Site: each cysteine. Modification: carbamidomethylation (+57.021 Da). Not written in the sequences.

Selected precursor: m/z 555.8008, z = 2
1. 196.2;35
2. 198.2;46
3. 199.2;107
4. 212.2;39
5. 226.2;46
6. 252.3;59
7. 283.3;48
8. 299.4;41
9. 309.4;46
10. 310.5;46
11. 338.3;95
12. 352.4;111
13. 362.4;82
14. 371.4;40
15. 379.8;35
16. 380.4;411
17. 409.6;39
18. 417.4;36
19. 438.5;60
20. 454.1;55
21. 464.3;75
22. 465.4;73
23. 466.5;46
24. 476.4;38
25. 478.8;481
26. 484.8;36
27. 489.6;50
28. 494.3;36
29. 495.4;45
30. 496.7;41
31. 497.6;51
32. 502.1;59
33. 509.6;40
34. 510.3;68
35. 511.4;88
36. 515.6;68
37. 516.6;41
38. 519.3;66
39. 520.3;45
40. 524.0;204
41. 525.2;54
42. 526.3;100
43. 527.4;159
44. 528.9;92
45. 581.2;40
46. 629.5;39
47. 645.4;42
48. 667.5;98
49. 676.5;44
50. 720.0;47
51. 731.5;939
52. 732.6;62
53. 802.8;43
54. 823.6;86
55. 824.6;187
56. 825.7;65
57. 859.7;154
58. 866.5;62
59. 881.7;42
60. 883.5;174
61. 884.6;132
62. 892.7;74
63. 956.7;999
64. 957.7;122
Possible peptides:
#1 GPPGAPGLM(ox)GIK	very high, 99%
Calculated mass: 1109.5903 Da; Share of listed intensity explained: 53%; Cleavages seen: 5 of 11; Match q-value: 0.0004; Neutral mass: 1109.587 Da; Order not shown by the fragments: G4-A5, P6-L8, M9-K12
Identified fragments:
ion	m/z
b3	252.3
y3-H2O	299.4
a5	352.4
b5-H2O	362.4
b5	380.4
y4	464.3
y10 2+	478.8
y11 2+	527.4
b8-H2O	629.5
y7	731.5
y7 isotope	732.6
y9	859.7
y10	956.7
y10 isotope	957.7

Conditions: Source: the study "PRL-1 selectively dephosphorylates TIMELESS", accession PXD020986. The specimen is from Drosophila melanogaster. Conditions of this sample: strain: S2; material: cells, immunoprecipitated gel band. Digestion protease: trypsin. MS instrument: LTQ Orbitrap Elite | fragmentation: CID. Fragments were measured at unit resolution, so match them within 0.5 m/z.